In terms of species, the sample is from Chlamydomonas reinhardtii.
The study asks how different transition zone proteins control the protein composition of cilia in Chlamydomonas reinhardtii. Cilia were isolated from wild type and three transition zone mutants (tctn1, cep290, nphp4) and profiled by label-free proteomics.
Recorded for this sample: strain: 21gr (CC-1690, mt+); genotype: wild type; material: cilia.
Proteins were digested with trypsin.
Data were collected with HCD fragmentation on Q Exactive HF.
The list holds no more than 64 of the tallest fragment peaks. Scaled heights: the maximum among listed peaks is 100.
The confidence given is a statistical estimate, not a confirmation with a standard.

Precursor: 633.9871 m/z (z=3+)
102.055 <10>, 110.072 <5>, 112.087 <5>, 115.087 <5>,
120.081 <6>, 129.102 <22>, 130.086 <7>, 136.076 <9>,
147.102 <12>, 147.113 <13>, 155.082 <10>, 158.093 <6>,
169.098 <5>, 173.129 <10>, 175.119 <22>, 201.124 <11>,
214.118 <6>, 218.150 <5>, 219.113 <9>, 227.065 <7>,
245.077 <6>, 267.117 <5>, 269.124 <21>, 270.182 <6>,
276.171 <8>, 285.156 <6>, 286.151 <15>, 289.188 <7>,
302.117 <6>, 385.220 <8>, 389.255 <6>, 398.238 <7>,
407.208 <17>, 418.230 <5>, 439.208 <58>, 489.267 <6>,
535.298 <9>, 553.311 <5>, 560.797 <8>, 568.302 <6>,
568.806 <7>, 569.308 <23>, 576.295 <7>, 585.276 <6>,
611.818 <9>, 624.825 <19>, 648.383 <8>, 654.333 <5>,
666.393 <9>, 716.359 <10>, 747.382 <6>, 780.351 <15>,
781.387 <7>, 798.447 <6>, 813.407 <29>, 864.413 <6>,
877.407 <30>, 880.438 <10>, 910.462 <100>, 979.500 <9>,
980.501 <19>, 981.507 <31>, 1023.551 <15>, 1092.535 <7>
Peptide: EVRPALEDLPGM[Oxidation]SAEAAK
Certainty: 98%
Lower-ranked matches: none in contention
PTMs: oxidation on M12
Calculated mass: 1898.9408 Da
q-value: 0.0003
Protein: Flagellar associated protein (CHLRE_14g614850v5, A0A2K3CXH6)
Position in protein: 1668-1685
Organism: Chlamydomonas reinhardtii
Fragment annotation: 910.46 b(8) | 439.21 y(9)^2 | 877.41 y(9) | 813.41 y(9)-CH4SO | 129.10 y(1)-H2O | 407.21 y(9)-CH4SO^2 | 780.35 y(8) | 1023.55 b(9) | 147.11 y(1) | 201.12 a(2) | 102.06 a(1) | 155.08 internal PG | 716.36 y(8)-CH4SO | 535.30 b(5)-H2O | 666.39 b(6) | 385.22 b(3) | 648.38 b(6)-H2O | 130.09 y(1)-NH3 | 576.30 y(6) | 289.19 y(3) | 227.07 internal ED-H2O | 302.12 internal PGM[Oxidation] | 245.08 internal ED | 489.27 y(5) | 218.15 y(2) | 553.31 b(5) | 112.09 immonium R-NH3 | 418.23 y(4) | 169.10 internal PA